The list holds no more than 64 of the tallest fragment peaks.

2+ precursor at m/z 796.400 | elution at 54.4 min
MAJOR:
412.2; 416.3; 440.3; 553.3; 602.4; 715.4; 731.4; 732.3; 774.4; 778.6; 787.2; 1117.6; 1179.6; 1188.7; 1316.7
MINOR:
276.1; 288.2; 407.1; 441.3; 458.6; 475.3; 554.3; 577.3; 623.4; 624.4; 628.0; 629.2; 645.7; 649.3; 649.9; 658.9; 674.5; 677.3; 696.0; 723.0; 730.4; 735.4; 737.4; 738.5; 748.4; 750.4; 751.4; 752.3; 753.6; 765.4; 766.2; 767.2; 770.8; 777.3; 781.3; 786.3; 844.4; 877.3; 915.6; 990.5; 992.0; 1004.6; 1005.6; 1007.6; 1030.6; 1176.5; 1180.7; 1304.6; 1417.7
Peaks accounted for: 288.2 (y2 +LR); 416.3 (y3 +Q); 602.4 (y4 +W); 715.4 (y5 +L); 844.4 (y6 +E); 915.6 (y7 +A); 1030.6 (y8 +D); 1117.6 (y9 +S); 1188.7 (y10 +A); 1316.7 (y11 +Q); 658.9 (y11(2+)); 723.0 (y12(2+) +Q); 276.1 (b2 +FQ); 475.3 (b4 +QA); 677.3 (b6 +SD); 748.4 (b7 +A); 877.3 (b8 +E); 990.5 (b9 +L); 1176.5 (b10 +W); 1304.6 (b11 +Q); 1417.7 (b12 +L); 649.9 (y11-H2O(2+)); 730.4 (b7-H2O); 731.4 (b7-NH3); 649.3 (a6); 787.2 (p-H2O(2+)); 732.3 (b7-NH3+i)
Ranking:
1. FQQASDAELWQLR (prob. 99%)
Modifications: none
Chemical formula: C71H106N20O22
Intensity explained: 57%
Backbone bonds with an ion: 12 of 12
From protein: Alpha-glucan phosphorylase (BAE27_13410, A0A1E7YJX5)
Observed mass: 1590.785 Da

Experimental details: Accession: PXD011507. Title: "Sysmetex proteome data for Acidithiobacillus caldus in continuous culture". Sampled organism(s): Acidithiobacillus caldus. Acetone-precipitated proteins dissolved in urea/thiourea, reduced with DTT, alkylated with iodoacetamide, digested with LysC then trypsin, desalted on STAGE tips; nano-LC with a 180 min gradient, Orbitrap MS/MS, positive mode, data-dependent acquisition. Sample conditions: strain: DSM 8584; genome: GCF_000175575.2; setting: axenic continuous culture, 38 °C; medium: Mackintosh basal salt medium with 5 mM potassium tetrathionate, pH 2.0. The proteins underwent trypsin digestion. Mass spectrometer LTQ Orbitrap Elite, fragmentation CID. Fragment m/z values are accurate only to about 0.5.